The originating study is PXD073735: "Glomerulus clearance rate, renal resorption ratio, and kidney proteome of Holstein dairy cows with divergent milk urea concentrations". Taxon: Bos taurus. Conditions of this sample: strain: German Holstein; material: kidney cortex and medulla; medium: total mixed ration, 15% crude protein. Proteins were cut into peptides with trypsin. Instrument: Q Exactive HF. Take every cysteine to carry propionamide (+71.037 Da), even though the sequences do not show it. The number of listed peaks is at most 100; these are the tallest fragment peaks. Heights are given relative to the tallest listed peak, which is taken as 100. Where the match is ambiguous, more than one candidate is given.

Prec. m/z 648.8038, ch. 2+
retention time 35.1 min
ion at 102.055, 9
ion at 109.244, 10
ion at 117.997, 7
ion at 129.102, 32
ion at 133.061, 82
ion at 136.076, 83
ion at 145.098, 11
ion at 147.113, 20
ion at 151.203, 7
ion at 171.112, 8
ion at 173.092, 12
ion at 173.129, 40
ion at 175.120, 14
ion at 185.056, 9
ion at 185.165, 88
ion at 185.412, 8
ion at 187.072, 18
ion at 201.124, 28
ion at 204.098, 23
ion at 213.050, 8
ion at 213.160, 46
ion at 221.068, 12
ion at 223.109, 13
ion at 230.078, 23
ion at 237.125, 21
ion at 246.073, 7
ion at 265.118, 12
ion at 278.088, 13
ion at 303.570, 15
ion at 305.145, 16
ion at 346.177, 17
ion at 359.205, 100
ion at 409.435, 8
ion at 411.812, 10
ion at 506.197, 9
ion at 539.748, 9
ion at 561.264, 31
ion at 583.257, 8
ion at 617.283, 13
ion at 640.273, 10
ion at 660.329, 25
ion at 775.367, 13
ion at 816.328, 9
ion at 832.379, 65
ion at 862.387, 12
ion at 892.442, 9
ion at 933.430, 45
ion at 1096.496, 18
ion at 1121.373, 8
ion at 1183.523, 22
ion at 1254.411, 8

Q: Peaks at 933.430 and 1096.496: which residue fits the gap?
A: The spacing comes out at 163.066. That corresponds to tyrosine (Y), residue mass 163.063.

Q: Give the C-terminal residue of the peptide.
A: Arginine, R.

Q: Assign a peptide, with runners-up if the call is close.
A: {"ISYTGDVSDPSR": "almost certain, 99%"}

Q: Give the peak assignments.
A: {"y1": 175.120, "y3": 359.205, "y5": 561.264, "y6": 660.329, "y7": 775.367, "y8": 832.379, "y9": 933.430, "y10": 1096.496, "y11": 1183.523, "b2": 201.124, "y10-H2O++": 539.748, "y11-H2O++": 583.257, "b3-H2O": 346.177, "a2": 173.129, "internal YT-CO": 237.125, "internal YT": 265.118, "imm Y": 136.076}